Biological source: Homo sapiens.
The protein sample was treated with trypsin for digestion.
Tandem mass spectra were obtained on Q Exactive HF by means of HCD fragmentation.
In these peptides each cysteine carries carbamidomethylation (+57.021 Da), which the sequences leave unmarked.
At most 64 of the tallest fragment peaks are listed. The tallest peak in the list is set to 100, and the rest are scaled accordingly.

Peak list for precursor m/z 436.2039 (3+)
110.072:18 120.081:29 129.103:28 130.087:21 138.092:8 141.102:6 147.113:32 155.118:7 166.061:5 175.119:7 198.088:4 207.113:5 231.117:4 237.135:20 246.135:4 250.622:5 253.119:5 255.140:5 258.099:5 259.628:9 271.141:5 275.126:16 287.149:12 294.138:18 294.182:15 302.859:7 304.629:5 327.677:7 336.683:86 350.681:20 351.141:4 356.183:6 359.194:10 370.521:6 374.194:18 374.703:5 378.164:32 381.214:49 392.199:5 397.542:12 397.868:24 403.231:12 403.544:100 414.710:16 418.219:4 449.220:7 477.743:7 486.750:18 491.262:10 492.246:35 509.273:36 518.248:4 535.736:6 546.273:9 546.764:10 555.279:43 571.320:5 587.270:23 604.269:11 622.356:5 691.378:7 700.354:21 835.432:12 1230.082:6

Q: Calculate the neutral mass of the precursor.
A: 1305.590 Da, found by subtracting 1.00728 from the m/z and multiplying the difference by 3.

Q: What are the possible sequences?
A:
1) VHHSGS[Phospho]IQSFK (highly likely, 95%)

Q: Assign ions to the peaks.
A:
147.11	y1
294.18	y2
381.21	y3
509.27	y4
255.14	y4++
622.36	y5
535.74	y9++
604.27	y10++
237.14	b2
374.19	b3
231.12	b4++
518.25	b5
259.63	b5++
129.10	y1-H2O
130.09	y1-NH3
491.26	y4-H2O
492.25	y4-NH3
246.14	y4-H2O++
691.38	y6-H3PO4
374.70	y7-H3PO4++
835.43	y8-H3PO4
418.22	y8-H3PO4++
486.75	y9-H3PO4++
555.28	y10-H3PO4++
356.18	b3-H2O
250.62	b5-H2O++
587.27	b6-H3PO4
294.14	b6-H3PO4++
700.35	b7-H3PO4
350.68	b7-H3PO4++
414.71	b8-H3PO4++
403.54	p-H3PO4+++
275.13	HH internal
110.07	H immonium
120.08	F immonium

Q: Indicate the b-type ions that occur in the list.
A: b2, b3, b4 and b5.

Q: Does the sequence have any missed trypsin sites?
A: Missed sites: 0.